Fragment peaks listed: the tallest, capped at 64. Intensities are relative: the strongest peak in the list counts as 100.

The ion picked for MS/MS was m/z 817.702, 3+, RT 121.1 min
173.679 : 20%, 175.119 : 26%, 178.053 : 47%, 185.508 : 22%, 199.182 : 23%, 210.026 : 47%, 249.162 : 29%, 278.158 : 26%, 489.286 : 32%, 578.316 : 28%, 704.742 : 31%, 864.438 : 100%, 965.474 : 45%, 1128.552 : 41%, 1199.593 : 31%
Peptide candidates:
  YGPQEFSDQAEAYTPDYWKR, probability 0.90
Modifications: none | Calculated monoisotopic mass: 2450.0815 Da | Intensity explained: 50% | Bonds covered: 6 of 19 | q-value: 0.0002 | Source protein: Letm1 RBD domain-containing protein (LtaPh_2117900, A0A640KLU7) | Position in protein: 43-62 | Measured neutral mass: 2450.084 Da
Ion assignments:
173.679 : 20% <none>, 175.119 : 26% <y1>, 178.053 : 47% <none>, 185.508 : 22% <none>, 199.182 : 23% <none>, 210.026 : 47% <none>, 249.162 : 29% <none>, 278.158 : 26% <none>, 489.286 : 32% <y3>, 578.316 : 28% <none>, 704.742 : 31% <none>, 864.438 : 100% <y6>, 965.474 : 45% <y7>, 1128.552 : 41% <y8>, 1199.593 : 31% <y9>

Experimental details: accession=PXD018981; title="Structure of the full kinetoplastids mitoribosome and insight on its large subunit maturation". The study's record names Leishmania tarentolae and Trypanosoma cruzi cruzi. Digestion of the proteins employed trypsin. Recorded with HCD fragmentation (instrument: Q Exactive).